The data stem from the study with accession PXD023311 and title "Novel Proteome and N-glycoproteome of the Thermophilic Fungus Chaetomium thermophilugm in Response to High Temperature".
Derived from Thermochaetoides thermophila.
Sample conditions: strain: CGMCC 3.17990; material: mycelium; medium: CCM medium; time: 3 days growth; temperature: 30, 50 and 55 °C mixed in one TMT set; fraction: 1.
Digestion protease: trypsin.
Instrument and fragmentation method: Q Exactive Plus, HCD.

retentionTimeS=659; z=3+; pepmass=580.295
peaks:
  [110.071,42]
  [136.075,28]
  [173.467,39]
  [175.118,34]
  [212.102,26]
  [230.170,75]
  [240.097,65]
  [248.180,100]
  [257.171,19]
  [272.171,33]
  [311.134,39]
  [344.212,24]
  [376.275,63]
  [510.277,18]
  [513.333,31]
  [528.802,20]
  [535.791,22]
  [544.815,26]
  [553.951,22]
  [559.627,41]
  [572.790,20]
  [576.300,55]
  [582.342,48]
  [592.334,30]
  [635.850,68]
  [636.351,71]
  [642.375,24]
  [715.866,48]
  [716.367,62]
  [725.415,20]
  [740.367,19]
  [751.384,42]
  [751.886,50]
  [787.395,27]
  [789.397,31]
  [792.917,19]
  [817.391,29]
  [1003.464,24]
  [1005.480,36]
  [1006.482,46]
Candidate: (tmt)-TMNPNYM(ox)EHK(tmt), confident
Modifications: a TMT 6/10/11-plex tag on the N-terminus, oxidation on M7 and a TMT 6/10/11-plex tag on K10 | Monoisotopic mass: 1737.8584 Da | Explained intensity: 25% | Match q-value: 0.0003 | From protein: Glycogen synthase kinase 3-like protein (CTHT_0061960, G0SE04) | Location: 262-271 | Taxon: Chaetomium thermophilum | Precursor neutral mass: 1737.863 Da
Interpreted peaks: 230.17 [intact tag] | 376.28 [y1] | 576.30 [b3] | 110.07 [imm. H] | 513.33 [y2] | 136.08 [imm. Y] | 787.40 [b5] | 642.38 [y3] | 725.42 [y4-CH4SO] | 257.17 [y2^2]